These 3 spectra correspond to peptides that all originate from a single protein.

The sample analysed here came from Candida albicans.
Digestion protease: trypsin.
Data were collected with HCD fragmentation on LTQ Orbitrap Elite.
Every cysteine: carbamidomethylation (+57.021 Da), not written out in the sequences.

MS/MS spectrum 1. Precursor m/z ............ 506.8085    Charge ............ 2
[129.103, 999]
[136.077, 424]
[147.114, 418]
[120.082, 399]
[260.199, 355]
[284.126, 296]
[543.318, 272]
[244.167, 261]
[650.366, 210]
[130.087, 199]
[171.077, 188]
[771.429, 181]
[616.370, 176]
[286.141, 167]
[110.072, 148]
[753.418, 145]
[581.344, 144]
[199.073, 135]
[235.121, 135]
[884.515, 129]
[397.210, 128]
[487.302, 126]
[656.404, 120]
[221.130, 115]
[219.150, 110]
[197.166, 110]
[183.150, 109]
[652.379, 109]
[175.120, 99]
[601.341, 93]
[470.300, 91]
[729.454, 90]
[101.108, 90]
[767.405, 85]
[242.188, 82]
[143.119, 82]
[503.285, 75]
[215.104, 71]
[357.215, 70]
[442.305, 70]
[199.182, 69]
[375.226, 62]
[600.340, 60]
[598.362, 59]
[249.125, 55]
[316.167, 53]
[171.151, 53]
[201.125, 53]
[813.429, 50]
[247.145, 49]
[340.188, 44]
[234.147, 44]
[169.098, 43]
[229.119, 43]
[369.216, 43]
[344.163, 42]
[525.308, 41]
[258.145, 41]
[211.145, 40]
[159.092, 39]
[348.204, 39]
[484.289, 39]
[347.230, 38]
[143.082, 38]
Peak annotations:
mz,ion
101.108,a1
129.103,y1-H2O
130.087,y1-NH3
147.114,y1
242.188,b2
260.199,y2
284.126,internal PAD
340.188,b3-NH3
357.215,b3
375.226,y3
397.210,internal DLPA
442.305,a4
470.300,b4
525.308,y5-H2O
543.318,y5
656.404,y6
753.418,b7
771.429,y7
884.515,y8
Leading candidate: KLDLPADLK
Confidence: almost certain
Further peaks fit a co-eluting peptide: GDLILTGTPK (2+, m/z 507.80): y2 244.167, b3 286.141, y5 503.285, y6 616.370, y7 729.454

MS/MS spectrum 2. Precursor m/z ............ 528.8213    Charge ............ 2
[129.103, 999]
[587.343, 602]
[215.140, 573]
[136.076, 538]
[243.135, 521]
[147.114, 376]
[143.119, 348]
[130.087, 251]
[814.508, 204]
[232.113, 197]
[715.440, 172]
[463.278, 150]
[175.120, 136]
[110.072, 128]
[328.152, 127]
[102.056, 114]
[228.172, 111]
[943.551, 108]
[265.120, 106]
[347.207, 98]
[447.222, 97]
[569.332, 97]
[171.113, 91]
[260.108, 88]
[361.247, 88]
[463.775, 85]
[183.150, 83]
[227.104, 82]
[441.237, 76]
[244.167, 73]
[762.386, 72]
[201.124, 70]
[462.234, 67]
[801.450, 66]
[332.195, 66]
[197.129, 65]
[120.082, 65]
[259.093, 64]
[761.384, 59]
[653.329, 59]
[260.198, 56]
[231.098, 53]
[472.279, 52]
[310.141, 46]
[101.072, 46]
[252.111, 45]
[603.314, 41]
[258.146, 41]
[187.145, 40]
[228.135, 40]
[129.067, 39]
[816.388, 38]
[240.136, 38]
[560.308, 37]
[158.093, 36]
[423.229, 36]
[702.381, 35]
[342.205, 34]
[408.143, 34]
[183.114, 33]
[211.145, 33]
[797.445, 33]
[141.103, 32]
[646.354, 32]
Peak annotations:
mz,ion
102.056,imm E
129.103,y1-H2O
130.087,y1-NH3
147.114,y1
215.140,a2
243.135,b2
260.198,y2
310.141,internal PET-H2O
328.152,internal PET
342.205,b3
361.247,y3
441.237,internal PETL
463.278,y8-H2O^2+
472.279,y8^2+
569.332,y5-H2O
587.343,y5
715.440,y6
797.445,b7
814.508,y7
943.551,y8
Leading candidate: IEVKPETLK
Confidence: almost certain

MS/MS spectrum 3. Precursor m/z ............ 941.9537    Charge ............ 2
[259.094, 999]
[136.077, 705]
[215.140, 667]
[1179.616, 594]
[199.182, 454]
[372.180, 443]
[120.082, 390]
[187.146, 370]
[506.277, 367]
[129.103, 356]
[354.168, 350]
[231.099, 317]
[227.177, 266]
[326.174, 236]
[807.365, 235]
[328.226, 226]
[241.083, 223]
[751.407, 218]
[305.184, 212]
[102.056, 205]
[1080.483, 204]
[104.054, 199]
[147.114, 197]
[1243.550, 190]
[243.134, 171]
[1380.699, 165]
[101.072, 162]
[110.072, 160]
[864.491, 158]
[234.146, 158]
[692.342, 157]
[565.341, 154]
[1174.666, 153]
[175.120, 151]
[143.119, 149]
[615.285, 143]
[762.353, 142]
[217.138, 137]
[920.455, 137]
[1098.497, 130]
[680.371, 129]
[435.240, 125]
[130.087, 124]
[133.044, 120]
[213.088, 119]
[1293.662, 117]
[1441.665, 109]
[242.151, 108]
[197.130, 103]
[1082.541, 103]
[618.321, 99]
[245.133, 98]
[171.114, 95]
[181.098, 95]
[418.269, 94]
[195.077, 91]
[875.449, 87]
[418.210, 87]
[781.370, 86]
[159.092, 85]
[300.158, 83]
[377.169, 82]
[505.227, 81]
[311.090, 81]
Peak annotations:
mz,ion
102.056,a1
104.054,imm M
120.082,imm F
129.103,y1-H2O
130.087,y1-NH3
147.114,y1
215.140,internal EI-CO
217.138,internal IM-CO
231.099,a2
234.146,y2
241.083,b2-H2O
243.134,internal EI
245.133,internal IM
259.094,b2
300.158,internal LAD
305.184,y3
354.168,b3-H2O
372.180,b3
418.269,y4
565.341,y5
615.285,internal PSMLAD
680.371,y6
751.407,y7
864.491,y8
1179.616,y11
1293.662,y12
1380.699,y13
Leading candidate: EEIMSNPSMLADFIASK
Confidence: almost certain

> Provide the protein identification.
Lon protease homolog, mitochondrial (PIM1, Q5A6N1).

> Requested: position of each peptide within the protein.
EEIMSNPSMLADFIASK (352-368), KLDLPADLK (828-836), IEVKPETLK (837-845).

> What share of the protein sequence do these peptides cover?
Together they cover 35 out of 1078 residues (3%).